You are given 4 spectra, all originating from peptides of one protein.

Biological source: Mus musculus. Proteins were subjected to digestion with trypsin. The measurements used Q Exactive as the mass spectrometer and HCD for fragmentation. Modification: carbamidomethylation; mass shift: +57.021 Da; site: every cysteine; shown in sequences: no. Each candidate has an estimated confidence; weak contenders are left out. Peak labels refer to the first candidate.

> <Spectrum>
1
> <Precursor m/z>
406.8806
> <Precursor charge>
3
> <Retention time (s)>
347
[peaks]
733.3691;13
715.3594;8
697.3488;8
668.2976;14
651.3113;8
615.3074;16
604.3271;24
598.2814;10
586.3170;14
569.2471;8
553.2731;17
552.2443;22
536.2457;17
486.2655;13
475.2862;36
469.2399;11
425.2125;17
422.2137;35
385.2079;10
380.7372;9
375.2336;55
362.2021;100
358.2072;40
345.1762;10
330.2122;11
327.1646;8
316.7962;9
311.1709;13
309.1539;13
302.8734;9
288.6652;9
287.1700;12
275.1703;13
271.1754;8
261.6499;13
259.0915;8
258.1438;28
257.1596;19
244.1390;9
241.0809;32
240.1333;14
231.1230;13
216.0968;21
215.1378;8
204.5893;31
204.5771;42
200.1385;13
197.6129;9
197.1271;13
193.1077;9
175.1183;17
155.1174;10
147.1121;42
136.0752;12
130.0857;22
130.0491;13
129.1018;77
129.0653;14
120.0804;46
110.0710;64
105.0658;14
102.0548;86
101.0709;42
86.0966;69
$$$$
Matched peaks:
147.11  y1
275.17  y2
362.20  y3
475.29  y4
604.33  y5
733.37  y6
200.14  b2
287.17  b3
358.21  b4
486.27  b5
615.31  b6
129.10  y1-H2O
130.09  y1-NH3
257.16  y2-H2O
258.14  y2-NH3
345.18  y3-NH3
586.32  y5-H2O
715.36  y6-H2O
422.21  y7-H2O++
469.24  b5-NH3
598.28  b6-NH3
330.21  a4
86.10  imm(L/I)
101.07  imm(Q)
102.05  imm(E)
Best hit: KASAQEEISQK (99%)

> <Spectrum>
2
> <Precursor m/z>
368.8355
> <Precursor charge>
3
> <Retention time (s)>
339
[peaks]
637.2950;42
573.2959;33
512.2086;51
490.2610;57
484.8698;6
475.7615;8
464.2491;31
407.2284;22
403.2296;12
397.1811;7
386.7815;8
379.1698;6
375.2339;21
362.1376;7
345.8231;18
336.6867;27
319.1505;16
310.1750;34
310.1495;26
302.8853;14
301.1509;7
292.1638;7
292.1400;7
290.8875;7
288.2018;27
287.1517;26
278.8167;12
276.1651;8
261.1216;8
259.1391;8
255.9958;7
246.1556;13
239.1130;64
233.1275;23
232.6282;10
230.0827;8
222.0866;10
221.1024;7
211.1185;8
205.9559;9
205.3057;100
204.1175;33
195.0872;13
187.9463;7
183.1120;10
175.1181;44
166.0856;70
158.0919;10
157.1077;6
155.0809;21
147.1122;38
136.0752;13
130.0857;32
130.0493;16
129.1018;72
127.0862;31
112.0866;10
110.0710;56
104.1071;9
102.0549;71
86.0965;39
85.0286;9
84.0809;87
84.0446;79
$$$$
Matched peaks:
147.11  y1
310.18  y2
407.23  y3
204.12  y3++
464.25  y4
232.63  y4++
239.11  b2
310.15  b3
397.18  b4
512.21  b5
129.10  y1-H2O
130.09  y1-NH3
292.16  y2-H2O
221.10  b2-H2O
292.14  b3-H2O
379.17  b4-H2O
211.12  a2
84.04  imm(E-H2O)
84.08  imm(K-NH3)
102.05  imm(E)
110.07  imm(H)
136.08  imm(Y)
Best hit: THASDEGPYK (99%)

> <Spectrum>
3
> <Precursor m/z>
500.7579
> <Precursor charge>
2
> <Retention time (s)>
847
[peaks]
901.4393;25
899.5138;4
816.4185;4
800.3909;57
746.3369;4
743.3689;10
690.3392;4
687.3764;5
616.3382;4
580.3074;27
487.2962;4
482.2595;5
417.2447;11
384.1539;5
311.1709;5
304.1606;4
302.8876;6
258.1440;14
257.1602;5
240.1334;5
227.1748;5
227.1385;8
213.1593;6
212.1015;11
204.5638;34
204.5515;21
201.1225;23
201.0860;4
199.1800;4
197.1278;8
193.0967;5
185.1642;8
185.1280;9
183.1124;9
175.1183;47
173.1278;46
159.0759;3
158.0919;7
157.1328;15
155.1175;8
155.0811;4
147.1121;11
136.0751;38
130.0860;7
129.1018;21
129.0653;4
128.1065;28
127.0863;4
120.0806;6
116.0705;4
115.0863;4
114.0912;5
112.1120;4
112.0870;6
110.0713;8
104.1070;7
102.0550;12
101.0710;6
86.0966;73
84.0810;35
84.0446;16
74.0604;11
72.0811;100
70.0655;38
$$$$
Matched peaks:
175.12  y1
304.16  y2
417.24  y3
580.31  y4
743.37  y5
800.39  y6
901.44  y7
201.12  b2
258.14  b3
158.09  y1-NH3
183.11  b2-H2O
240.13  b3-H2O
173.13  a2
159.08  int TG
384.15  int GYY
72.08  imm(V)
74.06  imm(T)
84.04  imm(E-H2O)
86.10  imm(L/I)
102.06  imm(E)
112.09  imm(R-NH3)
136.08  imm(Y)
Best hit: VTGYYIER (99%)

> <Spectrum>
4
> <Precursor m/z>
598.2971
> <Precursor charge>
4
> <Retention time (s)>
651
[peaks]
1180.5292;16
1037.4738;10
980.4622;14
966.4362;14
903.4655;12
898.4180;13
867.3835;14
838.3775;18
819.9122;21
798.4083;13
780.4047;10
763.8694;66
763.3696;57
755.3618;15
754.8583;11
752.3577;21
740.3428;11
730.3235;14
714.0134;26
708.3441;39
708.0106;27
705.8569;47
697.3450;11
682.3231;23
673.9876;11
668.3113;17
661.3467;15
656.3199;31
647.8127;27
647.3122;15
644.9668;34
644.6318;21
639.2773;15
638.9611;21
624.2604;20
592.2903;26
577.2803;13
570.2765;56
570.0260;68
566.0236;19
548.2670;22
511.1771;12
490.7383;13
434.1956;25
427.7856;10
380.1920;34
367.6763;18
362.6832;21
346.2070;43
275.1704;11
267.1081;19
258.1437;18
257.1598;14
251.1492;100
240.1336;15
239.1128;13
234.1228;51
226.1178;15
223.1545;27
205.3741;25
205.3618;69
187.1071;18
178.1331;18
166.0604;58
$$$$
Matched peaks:
275.17  y2
346.21  y3
548.27  y5
661.35  y6
798.41  y7
592.29  y11++
656.32  y12++
705.86  y13++
763.37  y14++
819.91  y15++
714.01  y19+++
570.03  y20++++
251.15  b2
380.19  b3
624.26  b5
752.36  b6
980.46  b8
490.74  b8++
577.28  b15+++
682.32  b18+++
257.16  y2-H2O
258.14  y2-NH3
780.40  y7-H2O
647.31  y12-H2O++
647.81  y12-NH3++
697.35  y13-NH3++
754.86  y14-NH3++
367.68  b6-H2O++
223.15  a2
239.11  int HE-CO
267.11  int HE
511.18  int HEED
570.28  y20++++ M+1
755.36  y14-NH3++ M+1
763.87  y14++ M+1
Best hit: IHEEDKIDVQGGRDHLSDAQK (99%)

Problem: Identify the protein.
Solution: Titin (Ttn, A2ASS6).